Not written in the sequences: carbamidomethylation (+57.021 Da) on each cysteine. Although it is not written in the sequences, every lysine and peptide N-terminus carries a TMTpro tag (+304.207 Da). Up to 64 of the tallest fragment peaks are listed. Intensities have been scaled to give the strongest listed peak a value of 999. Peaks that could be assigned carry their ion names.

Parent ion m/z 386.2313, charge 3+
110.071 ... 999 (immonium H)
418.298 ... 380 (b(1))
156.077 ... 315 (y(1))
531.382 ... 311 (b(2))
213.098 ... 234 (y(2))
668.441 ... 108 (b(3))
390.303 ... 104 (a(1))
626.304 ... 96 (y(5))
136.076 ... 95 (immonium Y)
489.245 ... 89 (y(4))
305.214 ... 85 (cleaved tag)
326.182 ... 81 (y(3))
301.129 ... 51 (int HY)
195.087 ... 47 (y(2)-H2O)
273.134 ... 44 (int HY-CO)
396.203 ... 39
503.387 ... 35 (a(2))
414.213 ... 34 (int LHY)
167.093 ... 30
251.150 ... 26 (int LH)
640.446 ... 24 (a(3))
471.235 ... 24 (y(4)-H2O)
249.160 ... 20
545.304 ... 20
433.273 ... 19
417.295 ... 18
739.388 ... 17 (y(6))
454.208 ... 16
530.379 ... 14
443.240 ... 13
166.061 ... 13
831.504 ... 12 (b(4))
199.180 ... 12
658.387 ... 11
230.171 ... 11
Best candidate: LLHYLGH
Match probability: 99%
Runners-up: none found
Formula: C49[13C]7H86N12[15N]2O12 | Theoretical neutral mass: 1155.6725 Da | Precursor mass error: -0.4 ppm | Bond coverage: 6 of 6 | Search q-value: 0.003 | Taxon: Rattus norvegicus | Neutral mass: 1155.672 Da | Cleavage: one end was not made by the enzyme | Order taken from the database: none

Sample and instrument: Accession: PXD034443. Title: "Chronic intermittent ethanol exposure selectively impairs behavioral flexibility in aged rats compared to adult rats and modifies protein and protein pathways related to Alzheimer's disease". This sample is of Rattus norvegicus origin. Recorded for this sample: material: hippocampus; time: young adult (8 weeks old at start); tmt mix: ethanol gavage and water gavage rats; fraction: 17. Digestion enzyme: trypsin. The data come from Q Exactive HF.